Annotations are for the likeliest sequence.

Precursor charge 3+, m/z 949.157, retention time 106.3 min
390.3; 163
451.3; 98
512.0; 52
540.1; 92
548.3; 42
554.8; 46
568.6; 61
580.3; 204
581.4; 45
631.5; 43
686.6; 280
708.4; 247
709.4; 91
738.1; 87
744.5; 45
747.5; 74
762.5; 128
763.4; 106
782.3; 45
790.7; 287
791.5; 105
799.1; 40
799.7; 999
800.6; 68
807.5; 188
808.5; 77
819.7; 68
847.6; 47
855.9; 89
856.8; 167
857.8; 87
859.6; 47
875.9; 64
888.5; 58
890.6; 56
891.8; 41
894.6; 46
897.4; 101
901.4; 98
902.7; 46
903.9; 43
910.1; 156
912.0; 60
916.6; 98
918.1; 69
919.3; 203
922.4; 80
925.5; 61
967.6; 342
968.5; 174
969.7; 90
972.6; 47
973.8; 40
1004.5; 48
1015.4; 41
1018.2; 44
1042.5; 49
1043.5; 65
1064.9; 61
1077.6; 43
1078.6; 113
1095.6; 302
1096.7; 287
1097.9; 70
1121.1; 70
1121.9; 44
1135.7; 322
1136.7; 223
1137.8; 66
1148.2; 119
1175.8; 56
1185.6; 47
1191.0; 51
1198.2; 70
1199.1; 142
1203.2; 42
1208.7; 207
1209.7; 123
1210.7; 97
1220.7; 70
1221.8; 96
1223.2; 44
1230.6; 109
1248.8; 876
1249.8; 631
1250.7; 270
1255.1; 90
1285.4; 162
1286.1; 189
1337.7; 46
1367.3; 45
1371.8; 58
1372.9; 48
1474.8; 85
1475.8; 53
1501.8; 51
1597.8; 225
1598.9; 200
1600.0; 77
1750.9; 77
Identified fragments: y3 (451.3) | y8²⁺ (548.3) | y4 (580.3) | y4 M+1 (581.4) | y10²⁺ (686.6) | y5 (708.4) | y5 M+1 (709.4) | b12²⁺ (738.1) | b6-H2O (744.5) | b6 (762.5) | y18³⁺ or y12-H2O²⁺ (790.7) | y12²⁺ (799.7) | y6 (807.5) | y6 M+1 (808.5) | y13²⁺ (855.9) | b14²⁺ (875.9) | b7 (925.5) | y7 (967.6) | y7 M+1 (968.5) | b8-H2O (1004.5) | y8-H2O (1077.6) | y8-NH3 (1078.6) | y8 (1095.6) | b9 (1135.7) | b9 M+1 (1136.7) | b19²⁺ (1198.2) | y9 (1208.7) | y9 M+1 (1209.7) | a10 (1220.7) | b10-H2O (1230.6) | b10 (1248.8) | b20²⁺ (1255.1) | y20²⁺ (1285.4) | y10 (1371.8) | y10 M+1 (1372.9) | b12 (1474.8) | b12 M+1 (1475.8) | y12 (1597.8) | y12 M+1 (1598.9) | b14 (1750.9)
Top candidate: LYAEERYPILPEYLQC[Carbamidomethyl]VKELYR (0.99)
Modifications: carbamidomethylation on C16 | Molecular formula: C132H201N31O37S | Bonds covered: 14 of 21 | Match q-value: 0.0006 | Precursor neutral mass: 2844.449 Da | Order not shown by the fragments: L1-Y2, A3-R6, P8-I9, P11-E12, Y21-R22

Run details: Sample source (organism): Gallus gallus. The study asks how the proteome of the hen egg vitelline membrane changes during 28 days of egg storage at 4 °C and at 20 °C. Membranes from freshly laid eggs and from stored eggs were pooled (six pools of four eggs per condition) and analysed by label-free GeLC-MS/MS in technical triplicate. Sample conditions: strain: Lohmann Tradition laying hens; material: egg vitelline membrane; time: 28 days storage; treatment: storage at 4 °C. Proteolysis: trypsin. Source instrument: LTQ Orbitrap Velos. Expect fragment mass errors of up to 0.5 m/z.